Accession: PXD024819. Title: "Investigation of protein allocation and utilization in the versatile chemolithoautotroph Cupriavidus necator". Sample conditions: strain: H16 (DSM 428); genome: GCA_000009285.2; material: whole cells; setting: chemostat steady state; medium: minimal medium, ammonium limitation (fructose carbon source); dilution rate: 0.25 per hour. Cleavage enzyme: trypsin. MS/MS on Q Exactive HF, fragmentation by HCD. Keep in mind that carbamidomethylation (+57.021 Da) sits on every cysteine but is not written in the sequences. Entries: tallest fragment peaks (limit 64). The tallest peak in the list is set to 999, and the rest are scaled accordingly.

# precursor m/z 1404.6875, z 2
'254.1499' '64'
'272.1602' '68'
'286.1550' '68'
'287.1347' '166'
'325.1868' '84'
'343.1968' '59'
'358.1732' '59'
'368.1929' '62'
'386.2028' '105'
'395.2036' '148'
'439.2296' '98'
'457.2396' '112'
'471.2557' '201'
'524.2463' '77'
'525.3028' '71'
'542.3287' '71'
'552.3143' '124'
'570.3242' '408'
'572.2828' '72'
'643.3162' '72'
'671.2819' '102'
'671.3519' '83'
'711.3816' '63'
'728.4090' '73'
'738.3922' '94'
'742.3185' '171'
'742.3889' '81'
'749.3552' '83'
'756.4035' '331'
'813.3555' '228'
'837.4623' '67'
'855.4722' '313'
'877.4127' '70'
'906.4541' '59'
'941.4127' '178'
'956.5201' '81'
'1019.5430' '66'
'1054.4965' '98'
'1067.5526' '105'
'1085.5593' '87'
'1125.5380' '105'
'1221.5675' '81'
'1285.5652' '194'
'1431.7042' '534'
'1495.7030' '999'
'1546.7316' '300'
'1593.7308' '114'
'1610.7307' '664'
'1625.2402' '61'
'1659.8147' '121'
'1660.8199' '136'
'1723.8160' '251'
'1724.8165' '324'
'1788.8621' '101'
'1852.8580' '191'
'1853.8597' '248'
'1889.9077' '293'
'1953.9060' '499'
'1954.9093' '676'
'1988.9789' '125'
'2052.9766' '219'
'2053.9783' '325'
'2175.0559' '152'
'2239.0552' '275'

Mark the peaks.
395.2036	y3+ +GYR
524.2463	y4+ +E
671.2819	y5+ +M(ox)
742.3185	y6+ +A
813.3555	y7+ +A
941.4127	y8+ +Q
1054.4965	y9+ +L
1125.5380	y10+ +A
1285.5652	y11+ +C
1495.7030	y13+ +PI
1610.7307	y14+ +D
1723.8160	y15+ +I
1852.8580	y16+ +E
1953.9060	y17+ +T
2052.9766	y18+ +V
2239.0552	y19+ +W
272.1602	b3+ +ALS
343.1968	b4+ +A
471.2557	b5+ +Q
570.3242	b6+ +V
756.4035	b7+ +W
855.4722	b8+ +V
956.5201	b9+ +T
1085.5593	b10+ +E
749.3552	y7-CH4SO+
877.4127	y8-CH4SO+
1221.5675	y11-CH4SO+
1431.7042	y13-CH4SO+
1546.7316	y14-CH4SO+
1659.8147	y15-CH4SO+
1788.8621	y16-CH4SO+
1889.9077	y17-CH4SO+
1988.9789	y18-CH4SO+
2175.0559	y19-CH4SO+
254.1499	b3-H2O+
325.1868	b4-H2O+
552.3143	b6-H2O+
738.3922	b7-H2O+
837.4623	b8-H2O+
1067.5526	b10-H2O+
542.3287	a6+
728.4090	a7+
286.1550	int VW
287.1347	int SAQ
386.2028	int SAQV
1660.8199	y15-CH4SO+ M+1
1724.8165	y15+ M+1
1853.8597	y16+ M+1
1954.9093	y17+ M+1
2053.9783	y18+ M+1

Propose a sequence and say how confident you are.
ALSAQVWVTEIDPICALQAAM(ox)EGYR
Match confidence: secure

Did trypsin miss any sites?
Missed cleavages: none.

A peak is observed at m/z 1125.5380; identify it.
The m/z 1125.5380 peak is y10+, meaning the last 10 residues (ALQAAMEGYR), charge 1+.

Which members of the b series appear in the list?
b3, b4, b5, b6, b7, b8, b9 and b10.

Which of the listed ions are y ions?
y3, y4, y5, y6, y7, y8, y9, y10, y11, y13, y14, y15, y16, y17, y18 and y19.